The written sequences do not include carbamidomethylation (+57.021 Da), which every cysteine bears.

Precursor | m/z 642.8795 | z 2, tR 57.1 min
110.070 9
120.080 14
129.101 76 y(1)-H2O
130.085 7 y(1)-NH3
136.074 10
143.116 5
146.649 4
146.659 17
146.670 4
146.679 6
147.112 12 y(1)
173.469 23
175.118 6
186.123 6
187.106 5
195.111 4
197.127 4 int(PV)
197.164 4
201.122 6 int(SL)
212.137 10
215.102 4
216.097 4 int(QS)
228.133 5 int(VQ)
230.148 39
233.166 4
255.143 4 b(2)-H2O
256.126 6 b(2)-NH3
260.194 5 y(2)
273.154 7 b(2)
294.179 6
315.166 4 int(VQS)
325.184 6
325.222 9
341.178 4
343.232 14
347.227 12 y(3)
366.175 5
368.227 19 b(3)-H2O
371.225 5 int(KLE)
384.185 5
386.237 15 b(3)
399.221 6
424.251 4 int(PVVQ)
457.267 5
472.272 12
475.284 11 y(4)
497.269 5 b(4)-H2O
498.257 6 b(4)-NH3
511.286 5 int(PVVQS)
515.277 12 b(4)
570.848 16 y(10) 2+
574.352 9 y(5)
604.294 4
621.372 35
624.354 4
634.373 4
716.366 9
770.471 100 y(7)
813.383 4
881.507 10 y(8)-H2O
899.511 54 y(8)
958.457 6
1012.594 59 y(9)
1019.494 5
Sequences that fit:
1) (carb)-TKLEPVVQSLK | 90%
Elemental formula: C57H101N15O18 | Precursor mass error: -0.4 ppm | Explained intensity: 60% | Backbone bonds with an ion: 9 of 10

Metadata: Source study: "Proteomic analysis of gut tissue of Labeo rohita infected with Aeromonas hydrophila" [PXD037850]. The sample material stems from Labeo rohita. Sample details: material: intestine tissue; treatment: vehicle (PBS injection); time: 48 hours post infection. Digestion of the proteins employed trypsin. How were the spectra acquired? On Orbitrap Fusion, using HCD.